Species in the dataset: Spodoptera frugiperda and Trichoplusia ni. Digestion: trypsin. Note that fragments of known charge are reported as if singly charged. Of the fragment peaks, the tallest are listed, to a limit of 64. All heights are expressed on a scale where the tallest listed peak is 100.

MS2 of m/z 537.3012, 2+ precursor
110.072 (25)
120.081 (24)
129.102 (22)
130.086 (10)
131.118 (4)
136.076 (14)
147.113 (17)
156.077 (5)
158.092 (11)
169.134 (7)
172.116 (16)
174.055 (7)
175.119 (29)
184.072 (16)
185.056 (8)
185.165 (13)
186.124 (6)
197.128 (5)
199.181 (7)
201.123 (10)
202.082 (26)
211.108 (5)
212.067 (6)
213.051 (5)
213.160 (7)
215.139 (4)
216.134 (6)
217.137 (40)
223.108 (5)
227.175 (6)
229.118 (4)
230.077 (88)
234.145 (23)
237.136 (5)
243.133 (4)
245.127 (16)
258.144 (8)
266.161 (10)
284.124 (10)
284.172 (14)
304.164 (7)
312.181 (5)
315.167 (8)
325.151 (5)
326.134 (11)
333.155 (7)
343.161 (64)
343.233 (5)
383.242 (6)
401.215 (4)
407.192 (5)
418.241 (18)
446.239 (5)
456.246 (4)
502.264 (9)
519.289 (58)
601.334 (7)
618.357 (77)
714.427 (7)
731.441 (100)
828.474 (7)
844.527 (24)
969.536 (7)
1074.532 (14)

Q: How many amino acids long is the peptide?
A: 10 amino acid residues.

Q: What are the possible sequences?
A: NDILVTGVSR - 0.99

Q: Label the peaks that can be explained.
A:
- 175.119: y1
- 418.241: y4
- 519.289: y5
- 618.357: y6
- 731.441: y7
- 844.527: y8
- 230.077: b2
- 343.161: b3
- 456.246: b4
- 158.092: y1-NH3
- 245.127: y2-NH3
- 401.215: y4-NH3
- 502.264: y5-NH3
- 601.334: y6-NH3
- 212.067: b2-H2O
- 213.051: b2-NH3
- 325.151: b3-H2O
- 326.134: b3-NH3
- 202.082: a2
- 315.167: a3
- 185.165: int(LV-CO)
- 199.181: int(IL-CO)
- 201.123: int(VT)
- 213.160: int(LV)
- 227.175: int(IL)
- 229.118: int(DI)
- 258.144: int(VTG)

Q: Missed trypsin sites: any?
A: There are none.

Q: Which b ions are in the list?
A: b2, b3 and b4.

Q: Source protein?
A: SFRICE_024302 (SFRICE_024302, A0A2H1WP45, Spodoptera frugiperda), residues 737 to 746; it is shared, with other genes numbering 2.